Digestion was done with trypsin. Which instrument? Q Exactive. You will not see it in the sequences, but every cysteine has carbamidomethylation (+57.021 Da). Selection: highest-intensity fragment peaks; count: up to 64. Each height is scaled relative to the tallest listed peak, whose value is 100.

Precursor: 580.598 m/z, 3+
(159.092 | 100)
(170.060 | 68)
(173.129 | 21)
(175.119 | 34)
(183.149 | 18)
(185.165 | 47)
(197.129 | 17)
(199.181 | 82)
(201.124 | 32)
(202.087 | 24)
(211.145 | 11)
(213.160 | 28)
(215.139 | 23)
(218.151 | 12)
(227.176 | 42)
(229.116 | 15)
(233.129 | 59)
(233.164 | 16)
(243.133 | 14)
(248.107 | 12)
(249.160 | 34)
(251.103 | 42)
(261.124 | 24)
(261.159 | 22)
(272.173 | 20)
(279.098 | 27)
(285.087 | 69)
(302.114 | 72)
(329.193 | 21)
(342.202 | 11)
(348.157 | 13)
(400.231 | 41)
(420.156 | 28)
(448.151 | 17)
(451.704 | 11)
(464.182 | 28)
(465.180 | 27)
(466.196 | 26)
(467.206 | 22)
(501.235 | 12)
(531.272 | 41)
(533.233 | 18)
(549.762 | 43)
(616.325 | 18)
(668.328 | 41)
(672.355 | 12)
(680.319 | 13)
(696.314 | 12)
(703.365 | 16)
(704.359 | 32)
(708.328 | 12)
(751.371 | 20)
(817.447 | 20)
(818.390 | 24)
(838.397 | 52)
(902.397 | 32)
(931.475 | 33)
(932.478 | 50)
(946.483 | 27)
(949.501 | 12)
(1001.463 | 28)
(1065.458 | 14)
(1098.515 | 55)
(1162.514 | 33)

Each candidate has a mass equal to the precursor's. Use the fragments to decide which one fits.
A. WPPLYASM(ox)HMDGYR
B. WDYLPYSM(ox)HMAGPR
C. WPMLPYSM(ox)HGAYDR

WDYLPYSM(ox)HMAGPR, choice B. b and y ions that find a matching peak: 1 for A, 13 for B and 1 for C.

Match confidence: confident
Identified fragments: y1 = 175.12, y2 = 272.17, y3 = 329.19, y4 = 400.23, y5 = 531.27, y6 = 668.33, y8 = 902.40, y8 2+ = 451.70, y9 = 1065.46, y9 2+ = 533.23, y10 = 1162.51, b2 = 302.11, b3 = 465.18, y7-CH4SO = 751.37, y8-CH4SO = 838.40, y9-CH4SO = 1001.46, y9-CH4SO 2+ = 501.24, y10-CH4SO = 1098.52, int. PYS = 348.16, immonium W = 159.09